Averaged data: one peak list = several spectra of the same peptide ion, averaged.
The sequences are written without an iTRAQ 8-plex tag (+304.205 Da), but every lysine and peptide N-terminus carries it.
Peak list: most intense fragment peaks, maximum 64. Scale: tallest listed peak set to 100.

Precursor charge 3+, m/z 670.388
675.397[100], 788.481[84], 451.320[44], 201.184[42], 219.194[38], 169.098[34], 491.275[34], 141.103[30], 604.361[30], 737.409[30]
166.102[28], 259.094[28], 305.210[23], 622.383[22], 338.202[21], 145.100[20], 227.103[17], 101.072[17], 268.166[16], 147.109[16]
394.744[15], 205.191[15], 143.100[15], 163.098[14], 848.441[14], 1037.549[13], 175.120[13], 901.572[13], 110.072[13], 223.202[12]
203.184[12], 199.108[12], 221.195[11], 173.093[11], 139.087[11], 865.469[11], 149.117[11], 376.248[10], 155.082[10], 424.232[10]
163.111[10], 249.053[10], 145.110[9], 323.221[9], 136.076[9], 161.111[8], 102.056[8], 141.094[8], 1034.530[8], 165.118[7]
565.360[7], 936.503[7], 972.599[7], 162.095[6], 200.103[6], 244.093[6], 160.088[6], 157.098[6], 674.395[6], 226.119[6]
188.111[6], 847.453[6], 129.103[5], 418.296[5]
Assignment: ADIAIIATAQN[Deamidated]GNK
Probability: 99%
PTMs: deamidation on N11
Chemical formula: C73[13C]14H149N23[15N]2O28
Explained intensity: 43%
Bonds covered: 13 of 13
Organism: Escherichia coli
Explained peaks:
- 675.397: b4
- 788.481: b5
- 451.320: y1
- 491.275: b2
- 604.361: b3
- 737.409: y4
- 305.210: whole tag
- 622.383: y3
- 101.072: immonium Q
- 848.441: y5-NH3
- 1037.549: y7
- 901.572: b6
- 865.469: y5
- 376.248: b1
- 565.360: y2
- 936.503: y6
- 972.599: b7

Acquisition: The sample originates from Escherichia coli. The technique used to fragment the peptides was HCD.